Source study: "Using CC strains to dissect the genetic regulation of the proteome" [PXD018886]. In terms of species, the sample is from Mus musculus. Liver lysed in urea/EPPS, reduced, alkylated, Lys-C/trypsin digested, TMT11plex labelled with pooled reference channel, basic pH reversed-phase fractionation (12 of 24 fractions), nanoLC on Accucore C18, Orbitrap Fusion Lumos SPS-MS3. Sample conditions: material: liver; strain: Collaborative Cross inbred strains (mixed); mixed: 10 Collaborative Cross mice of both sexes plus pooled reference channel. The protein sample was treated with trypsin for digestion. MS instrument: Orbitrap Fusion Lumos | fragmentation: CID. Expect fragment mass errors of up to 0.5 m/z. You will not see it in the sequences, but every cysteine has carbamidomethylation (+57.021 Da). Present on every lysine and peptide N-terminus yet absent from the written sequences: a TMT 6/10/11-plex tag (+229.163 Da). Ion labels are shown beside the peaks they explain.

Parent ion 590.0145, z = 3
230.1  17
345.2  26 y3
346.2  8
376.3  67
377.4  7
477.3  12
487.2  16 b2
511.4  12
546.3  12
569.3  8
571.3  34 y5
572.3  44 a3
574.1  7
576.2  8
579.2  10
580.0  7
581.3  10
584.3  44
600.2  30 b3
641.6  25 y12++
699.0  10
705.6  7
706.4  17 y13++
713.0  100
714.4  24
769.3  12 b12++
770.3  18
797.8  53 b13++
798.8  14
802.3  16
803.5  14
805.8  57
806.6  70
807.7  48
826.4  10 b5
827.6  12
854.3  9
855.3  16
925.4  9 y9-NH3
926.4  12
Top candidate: QELLLAGSRPELGR, very strong, 99%
Modified residues: only the fixed ones | Chemical formula: C74[13C]4H135N22[15N]O23 | Calculated mass: 1767.0206 Da | Precursor mass error: +0.6 ppm | Explained intensity: 30% | Backbone bonds with an ion: 8 of 13 | Source protein: Laforin (Epm2a, Q9WUA5) | Precursor neutral mass: 1767.022 Da